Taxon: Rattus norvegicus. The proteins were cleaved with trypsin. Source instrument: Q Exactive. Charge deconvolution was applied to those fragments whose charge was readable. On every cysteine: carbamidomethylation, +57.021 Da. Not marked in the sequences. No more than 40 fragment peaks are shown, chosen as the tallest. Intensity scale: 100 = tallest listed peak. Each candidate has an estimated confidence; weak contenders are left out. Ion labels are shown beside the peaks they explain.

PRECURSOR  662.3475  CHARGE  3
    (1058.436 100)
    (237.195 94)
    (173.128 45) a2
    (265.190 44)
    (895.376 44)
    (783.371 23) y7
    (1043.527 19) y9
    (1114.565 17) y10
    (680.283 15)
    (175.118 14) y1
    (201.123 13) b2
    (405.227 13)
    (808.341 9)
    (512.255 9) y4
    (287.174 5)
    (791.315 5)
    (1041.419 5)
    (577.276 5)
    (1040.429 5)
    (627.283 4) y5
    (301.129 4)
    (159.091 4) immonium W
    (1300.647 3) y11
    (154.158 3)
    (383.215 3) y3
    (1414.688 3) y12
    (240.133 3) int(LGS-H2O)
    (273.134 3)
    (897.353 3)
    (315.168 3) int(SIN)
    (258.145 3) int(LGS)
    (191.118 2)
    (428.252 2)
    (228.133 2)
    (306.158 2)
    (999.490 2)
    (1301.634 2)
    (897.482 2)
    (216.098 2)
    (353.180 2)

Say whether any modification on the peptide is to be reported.
No, nothing to report.

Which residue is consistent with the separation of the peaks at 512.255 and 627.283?
The difference is 115.028, which corresponds to aspartate (D), residue mass 115.027.

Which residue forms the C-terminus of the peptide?
Arginine, i.e. R.

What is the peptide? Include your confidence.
{"TVLGSINWAFLGVDEAHR": 0.98}